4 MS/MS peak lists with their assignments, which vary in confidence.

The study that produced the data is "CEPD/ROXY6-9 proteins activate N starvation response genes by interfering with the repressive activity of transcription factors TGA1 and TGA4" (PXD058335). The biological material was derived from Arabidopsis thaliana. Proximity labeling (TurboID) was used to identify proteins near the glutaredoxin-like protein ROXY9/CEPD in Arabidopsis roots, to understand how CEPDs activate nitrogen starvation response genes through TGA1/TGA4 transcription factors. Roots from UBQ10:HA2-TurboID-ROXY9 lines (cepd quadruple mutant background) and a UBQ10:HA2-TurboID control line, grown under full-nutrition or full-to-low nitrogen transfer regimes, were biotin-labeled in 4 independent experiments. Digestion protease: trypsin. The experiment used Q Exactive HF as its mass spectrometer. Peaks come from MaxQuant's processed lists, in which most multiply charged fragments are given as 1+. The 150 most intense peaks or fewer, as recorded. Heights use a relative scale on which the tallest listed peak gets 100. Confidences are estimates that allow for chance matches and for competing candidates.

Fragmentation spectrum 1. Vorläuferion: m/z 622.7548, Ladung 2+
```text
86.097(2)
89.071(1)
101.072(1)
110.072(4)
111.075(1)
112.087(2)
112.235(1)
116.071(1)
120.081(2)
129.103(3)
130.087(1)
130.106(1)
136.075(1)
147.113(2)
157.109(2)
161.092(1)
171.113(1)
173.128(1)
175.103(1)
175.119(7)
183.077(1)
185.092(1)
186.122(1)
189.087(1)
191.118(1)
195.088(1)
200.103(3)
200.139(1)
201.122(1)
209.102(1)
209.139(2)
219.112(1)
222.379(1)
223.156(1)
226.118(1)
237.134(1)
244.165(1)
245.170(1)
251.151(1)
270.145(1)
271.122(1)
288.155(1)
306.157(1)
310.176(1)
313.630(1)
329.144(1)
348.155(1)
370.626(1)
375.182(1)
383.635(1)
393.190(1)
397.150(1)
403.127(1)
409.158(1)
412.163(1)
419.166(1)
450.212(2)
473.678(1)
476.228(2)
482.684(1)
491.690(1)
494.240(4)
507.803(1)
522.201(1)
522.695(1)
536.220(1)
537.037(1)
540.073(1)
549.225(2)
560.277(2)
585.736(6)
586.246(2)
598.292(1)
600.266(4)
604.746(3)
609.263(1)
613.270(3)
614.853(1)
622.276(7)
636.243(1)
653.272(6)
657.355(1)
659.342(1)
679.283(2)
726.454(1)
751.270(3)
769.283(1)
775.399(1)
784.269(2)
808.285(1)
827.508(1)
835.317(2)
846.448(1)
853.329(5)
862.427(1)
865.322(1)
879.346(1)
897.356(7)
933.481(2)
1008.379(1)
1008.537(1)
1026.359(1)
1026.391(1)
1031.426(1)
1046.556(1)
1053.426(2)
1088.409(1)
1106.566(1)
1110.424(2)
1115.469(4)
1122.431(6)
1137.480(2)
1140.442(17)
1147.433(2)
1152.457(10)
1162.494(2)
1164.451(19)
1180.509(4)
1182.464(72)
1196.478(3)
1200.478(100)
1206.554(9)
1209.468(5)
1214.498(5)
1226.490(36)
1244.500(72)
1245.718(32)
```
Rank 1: FAELHDTSMR and a calcium ion in place of two protons (+37.947 Da), position not fixed by the fragments (40%)
Labelled peaks: 175.119 [y1], 306.157 [y2], 393.190 [y3], 494.240 [y4], 784.269 [y6], 897.356 [y7], 1026.391 [y8], 549.225 [y9 2+], 219.112 [b2], 348.155 [b3], 598.292 [b5], 751.270 [b6], 157.109 [y1-H2O], 375.182 [y3-H2O], 476.228 [y4-H2O], 383.635 [y6-H2O 2+], 879.346 [y7-H2O], 1008.379 [y8-H2O], 191.118 [a2], 1244.500 [precursor], 86.097 [imm. L/I], 110.072 [imm. H], 112.087 [imm. R-NH3], 120.081 [imm. F], 111.075 [imm. H M+1]

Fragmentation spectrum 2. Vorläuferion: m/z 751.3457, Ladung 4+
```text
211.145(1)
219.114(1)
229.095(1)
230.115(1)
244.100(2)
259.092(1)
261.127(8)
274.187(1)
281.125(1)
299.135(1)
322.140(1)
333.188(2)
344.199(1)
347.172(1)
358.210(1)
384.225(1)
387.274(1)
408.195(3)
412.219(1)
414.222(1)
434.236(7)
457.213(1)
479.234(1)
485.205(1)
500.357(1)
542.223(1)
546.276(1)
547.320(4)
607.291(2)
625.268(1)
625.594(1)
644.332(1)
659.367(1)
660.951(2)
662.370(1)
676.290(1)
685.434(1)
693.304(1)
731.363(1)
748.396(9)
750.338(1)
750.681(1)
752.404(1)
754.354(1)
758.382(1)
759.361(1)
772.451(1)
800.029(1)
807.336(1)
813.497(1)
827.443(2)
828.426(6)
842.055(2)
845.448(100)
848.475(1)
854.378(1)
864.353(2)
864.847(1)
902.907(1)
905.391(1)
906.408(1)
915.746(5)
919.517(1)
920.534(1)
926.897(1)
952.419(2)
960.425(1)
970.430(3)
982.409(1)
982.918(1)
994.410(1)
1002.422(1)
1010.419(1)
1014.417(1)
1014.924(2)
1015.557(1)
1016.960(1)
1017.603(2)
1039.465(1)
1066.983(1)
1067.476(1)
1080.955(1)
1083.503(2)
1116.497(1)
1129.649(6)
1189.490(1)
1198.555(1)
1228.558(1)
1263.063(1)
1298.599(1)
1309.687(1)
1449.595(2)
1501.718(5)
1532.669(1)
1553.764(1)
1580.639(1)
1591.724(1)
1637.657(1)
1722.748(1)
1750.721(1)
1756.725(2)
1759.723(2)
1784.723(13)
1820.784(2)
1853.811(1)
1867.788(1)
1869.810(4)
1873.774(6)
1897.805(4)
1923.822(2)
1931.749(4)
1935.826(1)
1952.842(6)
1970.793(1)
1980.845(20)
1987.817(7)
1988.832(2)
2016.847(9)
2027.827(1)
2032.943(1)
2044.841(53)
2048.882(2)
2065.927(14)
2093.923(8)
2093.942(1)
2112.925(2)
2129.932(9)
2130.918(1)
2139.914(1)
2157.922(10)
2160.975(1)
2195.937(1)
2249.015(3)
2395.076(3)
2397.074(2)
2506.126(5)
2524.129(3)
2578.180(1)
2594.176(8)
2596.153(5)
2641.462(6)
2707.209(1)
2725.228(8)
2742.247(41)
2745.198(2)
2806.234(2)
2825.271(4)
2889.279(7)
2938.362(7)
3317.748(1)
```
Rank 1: LM[+15.9949]FAQFSELVNDFYNNGLPSNLTASR, carrying a calcium ion in place of two protons (+37.947 Da) at an undetermined site (90%)
Labelled peaks: 333.188 [y3], 434.236 [y4], 547.320 [y5], 748.396 [y7], 845.448 [y8], 1015.557 [y10], 1553.764 [y14], 1820.784 [y16], 960.425 [y17 2+], 2032.943 [y18], 2249.015 [y20], 1198.555 [y21 2+], 2524.129 [y22], 2742.247 [y24], 2889.279 [y25], 261.127 [b2], 408.195 [b3], 479.234 [b4], 607.291 [b5], 754.354 [b6], 970.430 [b8], 1449.595 [b12], 1759.723 [b14], 1873.774 [b15], 1987.817 [b16], 2044.841 [b17], 2157.922 [b18], 644.332 [y6-NH3], 731.363 [y7-NH3], 827.443 [y8-H2O], 828.426 [y8-NH3], 414.222 [y8-H2O 2+], 1116.497 [y20-NH3 2+], 2506.126 [y22-H2O], 2725.228 [y24-NH3], 2825.271 [y25-CH4SO], 344.199 [b3-CH4SO], 952.419 [b8-H2O], 1532.669 [b13-CH4SO], 1923.822 [b16-CH4SO], 1970.793 [b16-NH3], 1980.845 [b17-CH4SO], 2027.827 [b17-NH3], 2093.923 [b18-CH4SO], 2139.914 [b18-H2O], 2016.847 [a17], 2129.932 [a18], 211.145 [int LP], 219.114 [int FA], 229.095 [int NN], 281.125 [int PSN-H2O], 299.135 [int PSN], 347.172 [int FAQ], 412.219 [int LPSN], 1988.832 [b16 M+1], 2130.918 [a18 M+1]

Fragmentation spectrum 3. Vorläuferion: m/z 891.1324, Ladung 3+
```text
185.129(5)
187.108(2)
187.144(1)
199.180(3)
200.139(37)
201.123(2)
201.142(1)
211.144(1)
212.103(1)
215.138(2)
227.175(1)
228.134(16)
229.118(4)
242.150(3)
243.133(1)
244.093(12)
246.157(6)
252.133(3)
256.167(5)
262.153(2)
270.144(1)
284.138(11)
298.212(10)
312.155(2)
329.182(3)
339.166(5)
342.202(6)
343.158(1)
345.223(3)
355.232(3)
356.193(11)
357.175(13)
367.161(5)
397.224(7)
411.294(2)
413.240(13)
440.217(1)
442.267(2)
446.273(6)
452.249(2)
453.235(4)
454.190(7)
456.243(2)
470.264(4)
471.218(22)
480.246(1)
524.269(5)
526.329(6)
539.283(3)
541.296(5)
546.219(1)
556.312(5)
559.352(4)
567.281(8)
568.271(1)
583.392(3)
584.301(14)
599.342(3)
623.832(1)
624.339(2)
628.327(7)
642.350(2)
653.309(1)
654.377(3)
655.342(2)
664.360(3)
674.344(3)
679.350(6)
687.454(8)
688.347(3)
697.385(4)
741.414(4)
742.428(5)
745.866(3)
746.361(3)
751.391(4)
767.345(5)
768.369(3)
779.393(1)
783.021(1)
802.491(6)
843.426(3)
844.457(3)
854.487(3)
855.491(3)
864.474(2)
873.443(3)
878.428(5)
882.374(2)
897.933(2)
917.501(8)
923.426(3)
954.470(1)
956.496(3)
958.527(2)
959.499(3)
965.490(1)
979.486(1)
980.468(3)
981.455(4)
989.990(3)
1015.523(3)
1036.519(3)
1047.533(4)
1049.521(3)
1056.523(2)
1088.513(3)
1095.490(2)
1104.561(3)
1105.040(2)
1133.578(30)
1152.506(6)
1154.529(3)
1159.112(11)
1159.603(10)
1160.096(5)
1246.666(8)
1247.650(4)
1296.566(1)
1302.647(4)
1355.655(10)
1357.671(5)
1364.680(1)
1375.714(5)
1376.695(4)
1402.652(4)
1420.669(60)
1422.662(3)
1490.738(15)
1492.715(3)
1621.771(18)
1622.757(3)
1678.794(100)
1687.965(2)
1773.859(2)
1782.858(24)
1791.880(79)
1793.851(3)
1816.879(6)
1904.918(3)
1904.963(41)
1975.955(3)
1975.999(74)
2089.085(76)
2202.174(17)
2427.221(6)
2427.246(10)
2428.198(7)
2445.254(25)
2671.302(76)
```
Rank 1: unassigned

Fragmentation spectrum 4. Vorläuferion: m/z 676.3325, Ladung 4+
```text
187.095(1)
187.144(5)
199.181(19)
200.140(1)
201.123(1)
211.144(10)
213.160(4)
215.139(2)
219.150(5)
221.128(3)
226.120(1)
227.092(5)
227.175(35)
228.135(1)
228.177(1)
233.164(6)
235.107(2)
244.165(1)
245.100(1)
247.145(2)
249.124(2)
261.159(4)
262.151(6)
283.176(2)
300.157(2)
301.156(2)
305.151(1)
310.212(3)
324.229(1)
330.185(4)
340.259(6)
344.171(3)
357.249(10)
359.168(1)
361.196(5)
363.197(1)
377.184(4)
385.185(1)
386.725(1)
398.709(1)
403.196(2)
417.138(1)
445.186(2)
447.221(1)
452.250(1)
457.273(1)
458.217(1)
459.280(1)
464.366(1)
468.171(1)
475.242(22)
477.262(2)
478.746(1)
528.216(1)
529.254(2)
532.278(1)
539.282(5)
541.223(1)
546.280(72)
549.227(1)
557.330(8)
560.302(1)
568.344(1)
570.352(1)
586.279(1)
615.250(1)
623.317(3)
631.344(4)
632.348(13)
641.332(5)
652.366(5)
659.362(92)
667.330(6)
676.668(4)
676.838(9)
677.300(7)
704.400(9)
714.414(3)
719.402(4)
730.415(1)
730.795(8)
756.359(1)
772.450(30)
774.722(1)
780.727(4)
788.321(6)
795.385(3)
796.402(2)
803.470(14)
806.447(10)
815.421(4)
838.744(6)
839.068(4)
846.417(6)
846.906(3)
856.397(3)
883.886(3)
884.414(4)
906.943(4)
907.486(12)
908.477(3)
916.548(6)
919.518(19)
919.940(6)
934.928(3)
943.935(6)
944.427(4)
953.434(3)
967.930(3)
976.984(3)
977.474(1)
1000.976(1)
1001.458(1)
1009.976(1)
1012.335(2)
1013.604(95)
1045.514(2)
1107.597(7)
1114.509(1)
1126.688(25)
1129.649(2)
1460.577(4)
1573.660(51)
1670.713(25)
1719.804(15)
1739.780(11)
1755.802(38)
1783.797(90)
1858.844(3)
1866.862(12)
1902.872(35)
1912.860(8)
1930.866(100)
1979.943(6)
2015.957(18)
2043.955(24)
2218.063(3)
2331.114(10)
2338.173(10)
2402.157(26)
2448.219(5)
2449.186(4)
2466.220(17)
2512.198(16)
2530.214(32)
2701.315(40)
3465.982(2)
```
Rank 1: TAQALM[+15.9949]DFNREELPLFILANWR with a calcium ion in place of two protons (+37.947 Da) (unlocalised) (90%)
Labelled peaks: 361.196 [y2], 475.242 [y3], 546.280 [y4], 659.362 [y5], 330.185 [y5 2+], 772.450 [y6], 386.725 [y6 2+], 919.518 [y7], 1129.649 [y9], 2218.063 [y17], 2331.114 [y18], 2402.157 [y19], 2530.214 [y20], 1460.577 [b12], 730.795 [b12 2+], 1573.660 [b13], 1670.713 [b14], 1783.797 [b15], 1930.866 [b16], 2043.955 [b17], 344.171 [y2-NH3], 458.217 [y3-NH3], 529.254 [y4-NH3], 2338.173 [y19-CH4SO], 2466.220 [y20-CH4SO], 2512.198 [y20-H2O], 1719.804 [b15-CH4SO], 883.886 [b15-NH3 2+], 1866.862 [b16-CH4SO], 1912.860 [b16-H2O], 1979.943 [b17-CH4SO], 1755.802 [a15], 1902.872 [a16], 2015.957 [a17], 199.181 [int IL-CO], 211.144 [int LP], 227.175 [int IL], 233.164 [int LF-CO], 261.159 [int LF], 324.229 [int LPL], 228.177 [int IL M+1]